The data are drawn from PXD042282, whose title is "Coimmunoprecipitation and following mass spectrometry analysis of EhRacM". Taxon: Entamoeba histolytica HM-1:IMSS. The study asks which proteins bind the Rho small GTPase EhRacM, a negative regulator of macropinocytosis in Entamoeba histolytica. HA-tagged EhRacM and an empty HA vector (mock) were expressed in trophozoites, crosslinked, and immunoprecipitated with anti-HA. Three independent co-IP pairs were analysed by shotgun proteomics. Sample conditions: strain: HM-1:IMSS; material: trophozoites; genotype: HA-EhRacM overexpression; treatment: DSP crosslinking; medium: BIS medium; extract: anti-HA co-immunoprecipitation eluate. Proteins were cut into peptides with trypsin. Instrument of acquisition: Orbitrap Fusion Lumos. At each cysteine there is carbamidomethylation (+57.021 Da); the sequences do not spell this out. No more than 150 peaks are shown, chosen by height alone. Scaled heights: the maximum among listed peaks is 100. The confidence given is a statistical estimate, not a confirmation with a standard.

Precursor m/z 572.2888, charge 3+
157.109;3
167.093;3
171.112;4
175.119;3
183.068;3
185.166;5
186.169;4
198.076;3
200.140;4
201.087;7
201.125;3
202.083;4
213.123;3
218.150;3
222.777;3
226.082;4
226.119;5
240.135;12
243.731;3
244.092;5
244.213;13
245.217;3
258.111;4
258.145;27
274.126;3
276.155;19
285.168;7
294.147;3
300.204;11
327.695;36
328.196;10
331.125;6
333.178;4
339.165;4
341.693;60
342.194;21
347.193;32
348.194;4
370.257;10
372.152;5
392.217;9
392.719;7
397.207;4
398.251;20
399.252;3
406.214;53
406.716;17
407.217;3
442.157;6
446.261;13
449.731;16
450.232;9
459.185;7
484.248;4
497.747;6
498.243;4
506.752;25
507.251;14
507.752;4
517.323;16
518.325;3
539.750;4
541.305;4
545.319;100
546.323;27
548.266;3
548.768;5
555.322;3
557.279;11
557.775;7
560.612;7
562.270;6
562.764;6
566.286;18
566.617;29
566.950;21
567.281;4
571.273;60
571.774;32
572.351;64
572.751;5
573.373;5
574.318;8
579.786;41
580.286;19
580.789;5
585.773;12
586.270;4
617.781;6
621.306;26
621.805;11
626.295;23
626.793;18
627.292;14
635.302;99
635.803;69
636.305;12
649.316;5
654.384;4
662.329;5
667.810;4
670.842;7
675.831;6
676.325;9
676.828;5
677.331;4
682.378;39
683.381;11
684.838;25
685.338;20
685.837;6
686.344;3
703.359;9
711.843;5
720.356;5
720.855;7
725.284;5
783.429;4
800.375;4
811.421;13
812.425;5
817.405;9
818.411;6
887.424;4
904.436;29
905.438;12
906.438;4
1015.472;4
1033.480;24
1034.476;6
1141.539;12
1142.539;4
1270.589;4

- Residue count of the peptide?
  Number of residues: 14.

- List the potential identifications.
  RQIFHESNEQVAEK (prob. 99%)

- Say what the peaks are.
  171.112 [internal VA], 201.087 [internal AE], 202.083 [internal SN], 226.082 [internal NE-H2O], 244.092 [internal NE], 258.111 [internal EQ], 258.145 [y2-H2O], 276.155 [y2], 285.168 [b2], 331.125 [internal ESN], 333.178 [b5-NH3++], 341.693 [b5++], 342.194 [b5++ 13C], 347.193 [y3], 348.194 [y3 13C], 370.257 [a3], 372.152 [internal NEQ], 397.207 [b6-H2O++], 398.251 [b3], 399.252 [b3 13C], 406.214 [b6++], 406.716 [b6++ 13C], 407.217 [b6++ 13C2], 446.261 [y4], 449.731 [b7++], 450.232 [b7++ 13C], 459.185 [internal SNEQ], 497.747 [b8-H2O++], 506.752 [b8++], 507.251 [b8++ 13C], 507.752 [b8++ 13C2], 517.323 [a4], 518.325 [a4 13C], 545.319 [b4], 546.323 [b4 13C], 562.270 [b9-H2O++], 562.764 [b9-NH3++], 566.286 [precursor-H2O+++], 566.617 [precursor-NH3+++], 566.950 [precursor-NH3+++ 13C], 567.281 [precursor-NH3+++ 13C2], 574.318 [y5], 585.773 [y10++], 586.270 [y10++ 13C], 626.295 [b10-H2O++], 626.793 [b10-H2O++ 13C], 627.292 [b10-H2O++ 13C2], 635.302 [b10++], 635.803 [b10++ 13C], 636.305 [b10++ 13C2], 654.384 [a5], 675.831 [b11-H2O++], 676.325 [b11-NH3++], 676.828 [b11-NH3++ 13C], 677.331 [b11-NH3++ 13C2], 682.378 [b5], 683.381 [b5 13C], 684.838 [b11++], 685.338 [b11++ 13C], 685.837 [b11++ 13C2], 686.344 [b11++ 13C3], 703.359 [y6], 711.843 [b12-NH3++], 720.356 [b12++], 720.855 [b12++ 13C], 783.429 [a6], 800.375 [y7-NH3], 811.421 [b6], 812.425 [b6 13C], 817.405 [y7], 818.411 [y7 13C], 904.436 [y8], 905.438 [y8 13C], 906.438 [y8 13C2], 1015.472 [y9-H2O], 1033.480 [y9], 1034.476 [y9 13C], 1141.539 [b9], 1142.539 [b9 13C]

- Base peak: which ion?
  The ion observed at m/z 545.319 is b4. It represents the first 4 residues (RQIF), charge 1+.

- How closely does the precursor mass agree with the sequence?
  Taking 572.2884 as the calculated m/z, the error equals +0.7 ppm.